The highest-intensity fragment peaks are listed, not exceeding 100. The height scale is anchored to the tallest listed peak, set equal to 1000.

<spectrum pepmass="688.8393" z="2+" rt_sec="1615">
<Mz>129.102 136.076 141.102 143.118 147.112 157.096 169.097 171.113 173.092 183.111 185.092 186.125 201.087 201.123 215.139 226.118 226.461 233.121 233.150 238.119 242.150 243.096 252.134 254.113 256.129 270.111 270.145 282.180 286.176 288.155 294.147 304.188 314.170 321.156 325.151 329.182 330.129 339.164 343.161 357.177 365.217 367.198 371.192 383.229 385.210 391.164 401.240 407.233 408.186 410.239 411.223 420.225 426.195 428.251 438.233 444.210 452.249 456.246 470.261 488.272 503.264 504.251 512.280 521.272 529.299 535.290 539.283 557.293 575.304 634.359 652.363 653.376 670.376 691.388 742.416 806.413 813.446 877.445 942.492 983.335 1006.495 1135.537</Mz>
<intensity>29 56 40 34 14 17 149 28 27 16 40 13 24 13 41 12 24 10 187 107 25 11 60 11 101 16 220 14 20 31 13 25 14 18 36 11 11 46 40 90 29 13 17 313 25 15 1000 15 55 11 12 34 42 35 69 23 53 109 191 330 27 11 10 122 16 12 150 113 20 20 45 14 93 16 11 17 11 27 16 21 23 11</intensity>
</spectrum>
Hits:
  GLAEEADGVQLM(ox)K - 0.90
Molecular formula: C57H97N15O22S
Calculated monoisotopic mass: 1375.6653 Da
Backbone bonds with an ion: 11 of 12
Residues the ladder does not order: G1-L2
Ion assignments: [(129.10, "y1-H2O"), (143.12, "a2"), (147.11, "y1"), (171.11, "b2"), (242.15, "b3"), (294.15, "y2"), (371.19, "b4"), (407.23, "y3"), (535.29, "y4"), (634.36, "y5"), (691.39, "y6"), (806.41, "y7"), (813.45, "y8-CH4SO"), (877.45, "y8"), (942.49, "y9-CH4SO"), (1006.50, "y9"), (1135.54, "y10")]

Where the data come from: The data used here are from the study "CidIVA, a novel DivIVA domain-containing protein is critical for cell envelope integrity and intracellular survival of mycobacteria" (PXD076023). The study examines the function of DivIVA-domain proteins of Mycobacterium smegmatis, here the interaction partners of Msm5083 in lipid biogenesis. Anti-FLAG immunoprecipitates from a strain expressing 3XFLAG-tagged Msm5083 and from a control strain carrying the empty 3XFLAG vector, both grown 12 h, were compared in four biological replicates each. Sample details: organism: Mycobacterium smegmatis; material: cell lysate immunoprecipitate; treatment: anti-FLAG pull-down; time: 12 h growth. enzyme=trypsin. Setup: orbitrap, HCD.